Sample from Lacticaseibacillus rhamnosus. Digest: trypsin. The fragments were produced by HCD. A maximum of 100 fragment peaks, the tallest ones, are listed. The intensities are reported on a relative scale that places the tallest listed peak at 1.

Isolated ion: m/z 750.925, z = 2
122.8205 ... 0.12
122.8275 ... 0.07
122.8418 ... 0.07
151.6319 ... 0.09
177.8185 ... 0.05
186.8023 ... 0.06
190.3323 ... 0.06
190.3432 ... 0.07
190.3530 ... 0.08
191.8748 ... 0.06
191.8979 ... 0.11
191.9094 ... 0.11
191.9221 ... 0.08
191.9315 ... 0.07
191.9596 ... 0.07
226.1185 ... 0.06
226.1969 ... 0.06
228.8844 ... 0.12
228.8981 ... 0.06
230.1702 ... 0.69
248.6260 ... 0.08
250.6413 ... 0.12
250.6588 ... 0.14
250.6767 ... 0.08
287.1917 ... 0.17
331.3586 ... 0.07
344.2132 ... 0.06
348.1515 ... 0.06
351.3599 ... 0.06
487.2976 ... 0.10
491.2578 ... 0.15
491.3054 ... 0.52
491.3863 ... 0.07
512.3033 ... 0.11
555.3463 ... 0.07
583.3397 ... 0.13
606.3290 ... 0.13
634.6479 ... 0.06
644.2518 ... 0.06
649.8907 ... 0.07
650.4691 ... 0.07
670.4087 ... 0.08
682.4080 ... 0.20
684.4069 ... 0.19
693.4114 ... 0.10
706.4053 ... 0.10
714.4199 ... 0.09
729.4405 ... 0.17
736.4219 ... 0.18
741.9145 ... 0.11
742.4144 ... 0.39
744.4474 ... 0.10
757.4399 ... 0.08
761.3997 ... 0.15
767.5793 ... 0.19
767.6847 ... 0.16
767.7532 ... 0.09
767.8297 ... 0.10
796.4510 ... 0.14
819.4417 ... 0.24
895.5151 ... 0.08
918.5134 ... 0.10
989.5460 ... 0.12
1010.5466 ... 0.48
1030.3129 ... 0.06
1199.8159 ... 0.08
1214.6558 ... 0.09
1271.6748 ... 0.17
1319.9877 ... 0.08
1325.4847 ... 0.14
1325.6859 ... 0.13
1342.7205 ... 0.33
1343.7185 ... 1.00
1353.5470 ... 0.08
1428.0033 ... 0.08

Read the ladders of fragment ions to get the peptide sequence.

The precursor at m/z 750.925 with charge 2+ has a neutral mass of 1499.835 Da.

y ions in order from the C-terminus, measured from water plus a proton (19.018):
y2 491.3054: +472.2876 = perhaps D + K(+229.16) (order unknown)
y3 606.3290: +115.0236 = tentatively D
y5 819.4417: +213.1127 = perhaps G + R, or N + V (order unknown)
y6 918.5134: +99.0717 = V
y7 989.5460: +71.0326 = A
y9 1214.6558: +225.1098 = perhaps P + Q (order unknown)
Delta mass, final y ion to intact peptide (MH+): 286.19 = G with the terminal +229.16

The b series goes from the N-terminus, and its starting value is a proton (1.007):
b1 287.1917: +286.1844 = G with the terminal +229.16
b3 512.3033: +225.1116 = perhaps P + Q (order unknown)
b4 583.3397: +71.0364 = A
b5 682.4080: +99.0683 = V
b6 796.4510: +114.0430 = N
b7 895.5151: +99.0641 = V
b8 1010.5466: +115.0315 = tentatively D
From the last b ion to the whole peptide (MH+, less water): 472.29 = perhaps D + K(+229.16) (order unknown)

Combined: [TMT6plex]-G[225.1116 Da]AVNV[115.0315 Da][472.2876 Da]. These steps give only the mass of each gap.

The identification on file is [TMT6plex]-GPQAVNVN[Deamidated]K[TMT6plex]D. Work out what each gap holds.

225.1116 = PQ (calculated 225.111)
115.0315 = N[Deamidated] (calculated 115.027)
472.2876 = K[TMT6plex]D (calculated 472.285)
Total: 1499.835 Da calculated, 1499.835 Da from the precursor.

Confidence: high, 99%
Peak annotations:
ion	m/z
whole tag	230.1702
y2+	491.3054
b8+	1010.5466
precursor-NH3++	742.4144
y5+	819.4417
b5+	682.4080
b9++	684.4069
b1+	287.1917
b6+	796.4510
y3+	606.3290
b4+	583.3397
y7+	989.5460
b3+	512.3033
precursor-H2O++	741.9145
y6+	918.5134
y9+	1214.6558
b7+	895.5151
a4+	555.3463